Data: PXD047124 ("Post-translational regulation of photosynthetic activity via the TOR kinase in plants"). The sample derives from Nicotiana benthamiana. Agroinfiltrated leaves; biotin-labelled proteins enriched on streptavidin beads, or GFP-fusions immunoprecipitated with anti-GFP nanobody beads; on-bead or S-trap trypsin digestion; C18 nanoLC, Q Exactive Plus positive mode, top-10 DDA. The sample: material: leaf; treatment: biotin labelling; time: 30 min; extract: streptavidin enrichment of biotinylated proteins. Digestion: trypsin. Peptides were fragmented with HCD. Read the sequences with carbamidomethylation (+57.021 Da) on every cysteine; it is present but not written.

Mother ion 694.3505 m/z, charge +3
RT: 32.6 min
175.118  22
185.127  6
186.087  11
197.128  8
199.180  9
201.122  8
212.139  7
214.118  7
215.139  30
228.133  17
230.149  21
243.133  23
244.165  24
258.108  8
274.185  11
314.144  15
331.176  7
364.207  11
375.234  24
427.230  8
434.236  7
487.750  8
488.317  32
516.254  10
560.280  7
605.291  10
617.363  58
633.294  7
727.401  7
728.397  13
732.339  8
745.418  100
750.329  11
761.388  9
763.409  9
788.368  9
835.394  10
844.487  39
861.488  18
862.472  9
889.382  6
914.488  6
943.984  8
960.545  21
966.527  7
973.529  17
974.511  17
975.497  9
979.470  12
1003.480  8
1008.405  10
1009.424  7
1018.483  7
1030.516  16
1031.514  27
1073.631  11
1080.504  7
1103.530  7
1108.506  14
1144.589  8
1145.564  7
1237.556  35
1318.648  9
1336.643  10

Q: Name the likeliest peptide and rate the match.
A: TKPSTTFTDEEVQELTVR, 99%

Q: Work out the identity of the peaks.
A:
  175.118 y(1)
  197.128 int(LT-H2O)
  201.122 int(TV)
  212.139 b(2)-H2O
  215.139 int(LT)
  228.133 int(VQ)
  230.149 b(2)
  243.133 int(EL)
  258.108 int(QE)
  274.185 y(2)
  364.207 y(6)-H2O(2+)
  375.234 y(3)
  488.317 y(4)
  617.363 y(5)
  727.401 y(6)-H2O
  728.397 y(6)-NH3
  745.418 y(6)
  788.368 b(14)-H2O(2+)
  844.487 y(7)
  973.529 y(8)
  979.470 b(9)
  1108.506 b(10)
  1237.556 b(11)
  1318.648 y(11)

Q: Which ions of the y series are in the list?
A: y1, y2, y3, y4, y5, y6, y7, y8 and y11.

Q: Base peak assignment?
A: The peak at m/z 745.418 comes from y(6), that is, the last 6 residues (QELTVR), charge 1+.